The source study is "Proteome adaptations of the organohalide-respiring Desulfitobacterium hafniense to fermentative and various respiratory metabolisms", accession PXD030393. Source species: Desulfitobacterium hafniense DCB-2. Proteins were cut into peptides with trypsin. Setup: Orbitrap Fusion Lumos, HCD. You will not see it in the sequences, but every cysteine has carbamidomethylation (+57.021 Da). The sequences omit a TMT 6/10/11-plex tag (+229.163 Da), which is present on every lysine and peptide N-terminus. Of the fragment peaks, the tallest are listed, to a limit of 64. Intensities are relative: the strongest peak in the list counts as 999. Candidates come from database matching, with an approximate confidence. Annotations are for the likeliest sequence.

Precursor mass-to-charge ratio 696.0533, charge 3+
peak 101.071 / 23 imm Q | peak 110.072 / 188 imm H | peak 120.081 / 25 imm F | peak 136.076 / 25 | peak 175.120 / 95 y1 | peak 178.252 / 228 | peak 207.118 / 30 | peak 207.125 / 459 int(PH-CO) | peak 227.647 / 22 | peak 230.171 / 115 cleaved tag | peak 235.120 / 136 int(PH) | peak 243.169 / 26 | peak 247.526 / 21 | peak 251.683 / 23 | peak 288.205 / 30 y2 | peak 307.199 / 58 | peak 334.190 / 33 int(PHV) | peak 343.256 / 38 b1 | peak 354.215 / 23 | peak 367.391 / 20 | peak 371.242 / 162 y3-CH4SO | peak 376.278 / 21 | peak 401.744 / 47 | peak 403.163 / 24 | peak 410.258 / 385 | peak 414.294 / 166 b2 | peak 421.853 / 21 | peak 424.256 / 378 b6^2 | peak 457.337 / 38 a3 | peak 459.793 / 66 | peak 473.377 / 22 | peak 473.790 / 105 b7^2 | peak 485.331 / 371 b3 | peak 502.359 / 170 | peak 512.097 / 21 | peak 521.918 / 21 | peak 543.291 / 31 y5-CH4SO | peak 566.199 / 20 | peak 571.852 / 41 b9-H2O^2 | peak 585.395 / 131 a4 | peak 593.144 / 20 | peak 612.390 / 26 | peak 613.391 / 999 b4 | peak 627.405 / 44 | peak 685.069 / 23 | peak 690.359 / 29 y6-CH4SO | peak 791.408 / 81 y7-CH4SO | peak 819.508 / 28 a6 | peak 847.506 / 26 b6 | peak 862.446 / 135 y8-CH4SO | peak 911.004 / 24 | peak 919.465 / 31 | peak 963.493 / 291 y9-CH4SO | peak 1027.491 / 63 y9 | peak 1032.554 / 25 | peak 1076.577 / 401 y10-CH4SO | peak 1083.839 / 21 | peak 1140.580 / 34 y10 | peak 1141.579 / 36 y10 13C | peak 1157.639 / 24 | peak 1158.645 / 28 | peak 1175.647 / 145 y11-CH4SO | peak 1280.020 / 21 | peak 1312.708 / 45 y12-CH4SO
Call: LAAQPHVITATFGDM[Oxidation]IR
Confidence: 99%
Calculated mass: 2085.1244 Da
Share of listed intensity explained: 76%
Protein match: Hydrogenase expression/formation protein HypD (Dhaf_3634, B8FQW4)
Residues: 81-97
Taxon: Desulfitobacterium hafniense
Precursor neutral mass: 2085.138 Da
Peptide ends: one end was not made by the enzyme